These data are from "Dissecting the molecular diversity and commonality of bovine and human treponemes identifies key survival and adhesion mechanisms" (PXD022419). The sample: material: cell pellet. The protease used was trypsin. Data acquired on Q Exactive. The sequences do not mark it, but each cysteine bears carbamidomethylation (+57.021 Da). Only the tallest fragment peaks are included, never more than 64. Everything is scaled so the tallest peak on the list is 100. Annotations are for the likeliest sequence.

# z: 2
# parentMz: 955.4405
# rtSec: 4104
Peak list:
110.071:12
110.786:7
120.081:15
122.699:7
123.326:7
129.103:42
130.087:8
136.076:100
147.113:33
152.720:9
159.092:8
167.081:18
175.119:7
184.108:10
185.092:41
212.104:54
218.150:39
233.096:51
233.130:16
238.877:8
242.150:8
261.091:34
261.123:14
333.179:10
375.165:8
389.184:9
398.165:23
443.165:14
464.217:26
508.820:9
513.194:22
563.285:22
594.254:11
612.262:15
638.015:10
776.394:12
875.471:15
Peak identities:
ion	m/z
y1	147.11
y2	218.15
y3	333.18
y4	464.22
y5	563.29
y7	776.39
y8	875.47
b2	261.09
y1-H2O	129.10
y1-NH3	130.09
a2	233.10
internal PN-CO	184.11
internal PN	212.10
internal YP-CO	233.13
internal YP	261.12
internal YPN	375.17
internal PNAD	398.17
internal PNADD	513.19
internal PNADDV	612.26
Y immonium	136.08
Possible peptides:
  EMYPNADDVVNVVMDAK, probability 99%
Calculated monoisotopic mass: 1908.8598 Da
Mass error: +3.5 ppm
Order not shown by the fragments: E1-M2, Y3-V9, N11-V12